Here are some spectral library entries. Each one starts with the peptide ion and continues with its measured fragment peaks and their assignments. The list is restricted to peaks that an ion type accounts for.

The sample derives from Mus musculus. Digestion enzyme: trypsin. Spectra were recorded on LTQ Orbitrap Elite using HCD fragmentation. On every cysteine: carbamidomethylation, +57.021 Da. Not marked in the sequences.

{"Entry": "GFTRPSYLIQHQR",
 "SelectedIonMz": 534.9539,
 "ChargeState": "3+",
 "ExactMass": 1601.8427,
 "mass": [120.0807, 136.0756, 175.1188, 177.0999, 220.6216, 223.1157, 276.1397, 286.1500, 303.1759, 341.1917, 405.1996, 423.2095, 440.2353, 461.7407, 462.2444, 550.2832, 551.2698, 568.2941, 646.3333, 664.3476, 681.3781, 691.3661, 699.8853, 781.3984, 809.3928, 894.4832, 922.4766, 1007.5692, 1035.5532, 1163.6156],
 "abundance": [19, 32, 33, 24, 14, 7, 14, 7, 22, 10, 11, 10, 68, 10, 19, 13, 29, 100, 19, 8, 64, 13, 19, 26, 78, 32, 62, 12, 12, 10],
 "annotation": ["imm. F", "imm. Y", "y1", "a2", "y3++", "b4-NH3++", "y4-NH3++", "y2-NH3", "y2", "y5++", "b7++", "y3-NH3", "y3", "b8++", "b4", "y4-H2O", "y4-NH3", "y4", "b6", "y5-NH3", "y5", "y11-NH3++", "y11++", "a7", "b7", "a8", "b8", "a9", "b9", "b10"]}
Match probability: 99%

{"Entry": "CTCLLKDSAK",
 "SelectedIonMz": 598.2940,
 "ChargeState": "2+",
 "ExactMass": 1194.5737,
 "mass": [129.1023, 130.0863, 133.0428, 147.1126, 218.1486, 234.0906, 244.0749, 262.0853, 305.1818, 375.1710, 402.1976, 404.1063, 420.2078, 422.1143, 467.7552, 518.2806, 535.1993, 548.3019, 589.2917, 648.2899, 661.3888, 774.4745, 891.4122, 916.4880, 934.4991, 1035.5573],
 "abundance": [100, 46, 56, 66, 13, 52, 15, 41, 42, 6, 11, 24, 37, 33, 21, 15, 15, 39, 18, 6, 55, 42, 14, 6, 62, 14],
 "annotation": ["y1-H2O", "y1-NH3", "a1", "y1", "y2", "a2", "b2-H2O", "b2", "y3", "int TCL", "y4-H2O", "b3-H2O", "y4", "b3", "y8++", "y9++", "b4", "y5", "precursor-H2O++", "b5", "y6", "y7", "b7", "y8-H2O", "y8", "y9"]}
Match probability: 99%

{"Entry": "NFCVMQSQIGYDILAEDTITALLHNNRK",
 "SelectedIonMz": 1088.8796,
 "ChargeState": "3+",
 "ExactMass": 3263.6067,
 "mass": [120.0807, 129.1021, 133.0428, 136.0753, 216.0974, 232.1108, 234.1230, 260.1055, 262.1181, 308.1052, 336.1212, 344.1573, 391.1443, 405.1217, 407.1735, 417.1608, 417.2567, 422.1479, 449.2023, 493.2232, 504.1853, 521.2145, 531.3005, 635.2328, 652.2541, 668.3566, 762.9080, 781.4424, 798.4267, 854.9664, 894.5262, 911.5129, 965.5612, 969.0220, 1050.5613, 1066.6086, 1070.5485, 1079.0646, 1135.6051, 1179.7009, 1191.1318, 1199.6343, 1234.6519, 1243.1575, 1280.7408, 1298.6737, 1307.1879, 1364.1949, 1372.7059, 1395.7666, 1422.2435, 1502.2649, 1524.8110, 1595.8467, 1708.9384, 1937.0311],
 "abundance": [28, 23, 38, 18, 12, 23, 63, 35, 46, 8, 10, 7, 10, 13, 6, 7, 6, 100, 14, 8, 6, 34, 21, 6, 11, 38, 7, 28, 13, 8, 19, 12, 14, 9, 8, 27, 10, 48, 23, 8, 13, 9, 8, 39, 18, 22, 12, 11, 39, 14, 12, 8, 12, 19, 11, 6],
 "annotation": ["imm. F", "y1-H2O", "imm. C(cam)", "imm. Y", "int QS", "int CV-CO", "a2", "int CV", "b2", "int FC", "int GYD", "int QSQ", "int CVM", "b3-NH3", "int FCV", "int AEDT", "y3", "b3", "int IGYD", "a4", "b4-NH3", "b4", "y4", "b5-NH3", "b5", "y5", "y13++", "y6", "y14++", "y15++", "y7", "y16++", "y8", "y17++", "y18++", "y9", "y19-NH3++", "y19++", "y20++", "y10", "y21-NH3++", "y21++", "y22-NH3++", "y22++", "y11", "y23-NH3++", "y23++", "y24-NH3++", "y24++", "y12", "y25++", "y26++", "y13", "y14", "y15", "y17"]}
Match probability: 99%

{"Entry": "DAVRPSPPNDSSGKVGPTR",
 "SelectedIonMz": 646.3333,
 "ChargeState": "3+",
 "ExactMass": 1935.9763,
 "mass": [159.0764, 175.1189, 187.0712, 357.7156, 362.1935, 373.2198, 401.2318, 424.1808, 430.2405, 442.2403, 444.7474, 502.2586, 529.3093, 598.3311, 607.9873, 608.3221, 626.3254, 640.3290, 640.6590, 656.3370, 714.4251, 748.3785, 754.3723, 801.4593, 906.4743, 934.4811, 1003.5193, 1049.4990, 1117.5521, 1118.5601, 1214.5985, 1280.5876],
 "abundance": [14, 35, 17, 15, 19, 14, 13, 18, 100, 41, 44, 11, 88, 10, 18, 38, 86, 16, 21, 34, 40, 11, 18, 37, 49, 16, 14, 36, 11, 12, 15, 16],
 "annotation": ["a2", "y1", "b2", "y7++", "b7++", "y3", "y8++", "int PPND", "y4", "b4", "y9++", "y10++", "y5", "a6", "y18+++", "b6-H2O", "b6", "precursor-H2O+++", "precursor-NH3+++", "y13++", "y7", "y15++", "b15++", "y8", "a9", "b9", "y10", "b10", "y11", "y11 iso1", "y12", "b13"]}
Match probability: 99%

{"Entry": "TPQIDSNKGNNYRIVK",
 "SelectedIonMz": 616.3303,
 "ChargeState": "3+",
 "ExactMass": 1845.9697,
 "mass": [129.1022, 130.0861, 136.0755, 147.1126, 171.1127, 199.1074, 246.1811, 309.1562, 327.1657, 339.2034, 482.2701, 546.3219, 582.6476, 610.6571, 646.8558, 695.8564, 704.3764, 752.3917, 760.9111, 761.4106, 792.4675, 815.9351, 816.4310, 824.9393, 946.5164, 963.5353],
 "abundance": [72, 24, 18, 39, 54, 33, 12, 11, 12, 12, 20, 17, 96, 11, 49, 24, 84, 36, 94, 100, 15, 22, 82, 52, 12, 55],
 "annotation": ["y1-H2O", "y1-NH3", "imm. Y", "y1", "a2", "b2", "y2", "b3-H2O", "b3", "int PQI", "y8++", "y9++", "y15+++", "precursor-NH3+++", "y11++", "y12-NH3++", "y12++", "y13-NH3++", "y13++", "y13++ iso1", "y6", "y14-H2O++", "y14-NH3++", "y14++", "y8-NH3", "y8"]}
Match probability: 99%